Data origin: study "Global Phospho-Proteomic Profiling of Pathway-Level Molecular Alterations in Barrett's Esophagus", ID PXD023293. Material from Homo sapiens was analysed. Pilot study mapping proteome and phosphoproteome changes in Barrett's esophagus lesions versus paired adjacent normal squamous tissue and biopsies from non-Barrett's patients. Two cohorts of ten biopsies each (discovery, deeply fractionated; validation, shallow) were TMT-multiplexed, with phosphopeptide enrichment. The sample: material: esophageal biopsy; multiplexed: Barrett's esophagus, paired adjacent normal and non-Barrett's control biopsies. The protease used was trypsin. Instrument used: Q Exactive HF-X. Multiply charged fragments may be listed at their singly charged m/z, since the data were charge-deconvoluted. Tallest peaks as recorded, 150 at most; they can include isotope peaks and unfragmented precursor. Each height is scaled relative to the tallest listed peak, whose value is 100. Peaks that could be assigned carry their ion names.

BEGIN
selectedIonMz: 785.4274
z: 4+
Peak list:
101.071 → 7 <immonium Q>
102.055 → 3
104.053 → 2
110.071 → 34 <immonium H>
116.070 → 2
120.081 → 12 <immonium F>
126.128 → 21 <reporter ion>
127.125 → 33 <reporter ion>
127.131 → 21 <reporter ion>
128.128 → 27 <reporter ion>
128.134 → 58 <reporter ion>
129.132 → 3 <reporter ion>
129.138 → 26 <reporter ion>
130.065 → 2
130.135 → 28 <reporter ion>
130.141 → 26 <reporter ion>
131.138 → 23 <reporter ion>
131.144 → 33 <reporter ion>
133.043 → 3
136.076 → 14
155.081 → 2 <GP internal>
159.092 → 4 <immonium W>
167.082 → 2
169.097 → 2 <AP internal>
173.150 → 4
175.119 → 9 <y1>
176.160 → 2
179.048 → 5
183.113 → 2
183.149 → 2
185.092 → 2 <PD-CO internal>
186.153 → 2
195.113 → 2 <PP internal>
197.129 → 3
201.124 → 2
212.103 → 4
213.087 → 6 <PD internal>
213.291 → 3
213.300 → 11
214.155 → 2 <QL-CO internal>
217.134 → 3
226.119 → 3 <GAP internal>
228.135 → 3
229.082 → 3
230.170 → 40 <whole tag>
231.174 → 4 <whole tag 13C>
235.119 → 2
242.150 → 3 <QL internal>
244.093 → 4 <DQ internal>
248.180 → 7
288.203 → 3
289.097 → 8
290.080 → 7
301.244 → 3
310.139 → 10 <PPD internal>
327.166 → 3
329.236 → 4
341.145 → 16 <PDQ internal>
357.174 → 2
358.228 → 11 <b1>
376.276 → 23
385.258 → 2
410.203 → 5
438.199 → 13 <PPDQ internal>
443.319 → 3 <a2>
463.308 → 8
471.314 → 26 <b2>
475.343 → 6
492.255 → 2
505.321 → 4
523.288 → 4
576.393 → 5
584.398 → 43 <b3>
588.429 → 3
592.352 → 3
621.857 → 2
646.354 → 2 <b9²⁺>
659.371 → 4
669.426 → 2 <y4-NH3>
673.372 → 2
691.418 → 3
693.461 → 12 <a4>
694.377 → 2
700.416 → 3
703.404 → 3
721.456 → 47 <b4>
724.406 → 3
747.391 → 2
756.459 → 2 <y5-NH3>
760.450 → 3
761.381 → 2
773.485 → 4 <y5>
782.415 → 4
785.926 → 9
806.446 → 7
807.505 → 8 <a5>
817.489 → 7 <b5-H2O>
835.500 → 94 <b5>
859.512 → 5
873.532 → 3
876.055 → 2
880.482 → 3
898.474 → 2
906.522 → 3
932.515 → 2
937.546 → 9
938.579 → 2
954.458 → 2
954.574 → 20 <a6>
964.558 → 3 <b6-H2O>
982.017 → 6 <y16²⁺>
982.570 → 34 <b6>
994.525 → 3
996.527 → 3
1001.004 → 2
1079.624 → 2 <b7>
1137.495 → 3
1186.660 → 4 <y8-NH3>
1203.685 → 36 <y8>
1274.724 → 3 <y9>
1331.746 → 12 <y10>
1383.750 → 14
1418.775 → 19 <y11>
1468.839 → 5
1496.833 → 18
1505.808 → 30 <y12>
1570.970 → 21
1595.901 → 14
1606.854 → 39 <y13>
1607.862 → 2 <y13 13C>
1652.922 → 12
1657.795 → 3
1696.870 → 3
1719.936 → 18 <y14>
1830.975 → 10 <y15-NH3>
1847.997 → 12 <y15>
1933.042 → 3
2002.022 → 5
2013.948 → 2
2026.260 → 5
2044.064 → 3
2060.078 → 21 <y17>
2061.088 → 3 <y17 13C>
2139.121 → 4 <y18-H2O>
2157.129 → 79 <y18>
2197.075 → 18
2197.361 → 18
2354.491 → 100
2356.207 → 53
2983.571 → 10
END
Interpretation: (tmt)-QLLHNFPPDQLTSSGAPFWSGPK(tmt)R
Certainty: 99%
Formula: C139[13C]8H222N36[15N]2O38
Calculated mass: 3137.6816 Da
Source protein: Ubiquitin-like modifier-activating enzyme 1 (UBA1, P22314)
Position in protein: 724-747
Taxon: Homo sapiens
Precursor neutral mass: 3137.680 Da
Residues whose order the peaks leave open: P17-W19, S20-K23